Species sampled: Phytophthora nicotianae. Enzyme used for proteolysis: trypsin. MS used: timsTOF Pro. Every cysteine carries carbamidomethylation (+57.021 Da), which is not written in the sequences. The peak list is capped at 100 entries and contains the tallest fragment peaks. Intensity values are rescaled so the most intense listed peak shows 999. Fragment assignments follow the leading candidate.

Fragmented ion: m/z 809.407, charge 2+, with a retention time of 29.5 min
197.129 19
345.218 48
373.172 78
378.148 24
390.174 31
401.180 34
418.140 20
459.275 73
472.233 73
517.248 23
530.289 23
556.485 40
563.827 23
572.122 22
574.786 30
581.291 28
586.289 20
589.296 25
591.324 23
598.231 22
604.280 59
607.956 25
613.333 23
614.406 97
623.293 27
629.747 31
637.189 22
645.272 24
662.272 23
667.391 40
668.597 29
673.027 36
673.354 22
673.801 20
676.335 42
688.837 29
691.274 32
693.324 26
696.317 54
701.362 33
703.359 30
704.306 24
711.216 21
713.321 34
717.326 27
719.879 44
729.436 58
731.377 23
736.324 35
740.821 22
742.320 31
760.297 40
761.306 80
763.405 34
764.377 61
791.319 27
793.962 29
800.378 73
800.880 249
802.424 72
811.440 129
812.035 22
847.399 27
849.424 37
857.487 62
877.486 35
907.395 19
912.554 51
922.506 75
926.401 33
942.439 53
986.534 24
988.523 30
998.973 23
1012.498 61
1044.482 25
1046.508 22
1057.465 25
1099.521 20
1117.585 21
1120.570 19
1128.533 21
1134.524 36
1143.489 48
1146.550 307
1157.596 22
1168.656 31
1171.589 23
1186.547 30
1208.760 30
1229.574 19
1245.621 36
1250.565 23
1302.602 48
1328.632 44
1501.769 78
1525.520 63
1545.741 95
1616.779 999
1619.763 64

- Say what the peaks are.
  345.218 is y3 | 614.406 is y6 | 729.436 is y7 | 857.487 is y8 | 986.534 is y9 | 1146.550 is y10 | 1245.621 is y11 | 701.362 is y13(2+) | 373.172 is b4 | 472.233 is b5 | 761.306 is b7 | 1128.533 is y10-18 | 800.378 is precursor-18(2+) | 800.880 is precursor-17(2+) | 418.140 is internal CEQ

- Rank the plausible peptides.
  DTGVVCEQDGVLGIR
How sure: very strong
Could also be: none close

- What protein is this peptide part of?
  Acyl-coenzyme A dehydrogenase (L917_18051, W2KAS3), residues 224 to 238 (other genes whose proteins hold it: 2).

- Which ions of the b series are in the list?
  b4, b5 and b7.

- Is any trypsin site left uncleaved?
  Zero missed sites.